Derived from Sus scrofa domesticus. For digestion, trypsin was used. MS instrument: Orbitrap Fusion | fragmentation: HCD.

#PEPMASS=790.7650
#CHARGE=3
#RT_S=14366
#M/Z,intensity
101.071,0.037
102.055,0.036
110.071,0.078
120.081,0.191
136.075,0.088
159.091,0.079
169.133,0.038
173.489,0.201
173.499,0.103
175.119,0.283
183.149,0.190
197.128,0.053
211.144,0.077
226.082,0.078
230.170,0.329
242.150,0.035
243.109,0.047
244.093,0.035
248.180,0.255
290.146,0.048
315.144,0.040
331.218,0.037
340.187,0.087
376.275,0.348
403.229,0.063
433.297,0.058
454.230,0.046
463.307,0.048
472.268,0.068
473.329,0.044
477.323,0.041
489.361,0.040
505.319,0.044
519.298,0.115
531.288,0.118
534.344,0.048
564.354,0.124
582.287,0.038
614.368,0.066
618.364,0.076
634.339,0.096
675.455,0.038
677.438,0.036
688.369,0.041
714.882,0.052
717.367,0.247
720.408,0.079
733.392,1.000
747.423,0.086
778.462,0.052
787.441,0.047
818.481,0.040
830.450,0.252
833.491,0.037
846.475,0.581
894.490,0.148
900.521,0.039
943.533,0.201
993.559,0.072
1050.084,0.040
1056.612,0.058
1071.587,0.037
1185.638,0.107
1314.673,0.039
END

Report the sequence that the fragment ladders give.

At charge 3+, a precursor m/z of 790.7650 gives a neutral mass of 2369.273 Da.

Here is the y series, read from the C-terminus and starting from water plus a proton (19.018):
y1 175.119: +156.101 = R
y2 290.146: +115.027 = D
y3 403.229: +113.083 = L/I
y4 531.288: +128.059 = Q
y5 717.367: +186.079 = W
y6 830.450: +113.083 = L/I
y8 1071.587: +241.137 = a gap that could be L/I + Q
y10 1314.673: +243.086 = a gap that could be D + Q, or E + N, or G + W
Whole peptide (MH+) minus the last y ion: 1055.61 = residues left unassigned

b ladder, read from the N-terminal end, beginning with a proton (1.007):
b1 331.218: +330.211 = T with the terminal +229.16
b3 519.298: +188.080 = a gap that could be G + M, or S + T
b4 618.364: +99.066 = V
b5 733.392: +115.028 = D
b6 846.475: +113.083 = L/I
b7 943.533: +97.058 = P
b8 1056.612: +113.079 = L/I

Result: [+229.1629]-T{188.080}VDLPL{243.086}{241.137}LWQLDR, incomplete where a mass is shown. Each L may be isoleucine.

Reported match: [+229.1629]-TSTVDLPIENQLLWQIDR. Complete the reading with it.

Gap 188.080 -> ST (188.080)
Gap 243.086 -> EN (243.086)
Gap 241.137 -> QL (241.143)
Its calculated mass is 2369.279 Da, and the precursor gives 2369.273.

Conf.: 0.99
Peak labels: 101.071 [imm Q]; 102.055 [imm E]; 159.091 [imm W]; 175.119 [y(1)]; 183.149 [LP-CO internal]; 211.144 [LP internal]; 226.082 [EN-H2O internal]; 230.170 [tag ion]; 242.150 [QL internal]; 243.109 [NQ internal]; 244.093 [EN internal]; 290.146 [y(2)]; 315.144 [WQ internal]; 331.218 [b(1)]; 340.187 [PIE internal]; 403.229 [y(3)]; 454.230 [PIEN internal]; 472.268 [y(7)^2+]; 519.298 [b(3)]; 531.288 [y(4)]; 582.287 [PIENQ internal]; 618.364 [b(4)]; 717.367 [y(5)]; 733.392 [b(5)]; 818.481 [a(6)]; 830.450 [y(6)]; 846.475 [b(6)]; 943.533 [b(7)]; 1056.612 [b(8)]; 1071.587 [y(8)]; 1185.638 [prec^2+]; 1314.673 [y(10)]
Another precursor seems to contribute: [+229.1629]-AAFDIFVLGAEDGC[+57.0215]ISTK[+229.1629]/3 at m/z 791.42, with 376.275 [y(1)]; 477.323 [y(2)]; 564.354 [y(3)]; 634.339 [b(4)]; 677.438 [y(4)]; 747.423 [b(5)]; 894.490 [b(6)]; 993.559 [b(7)]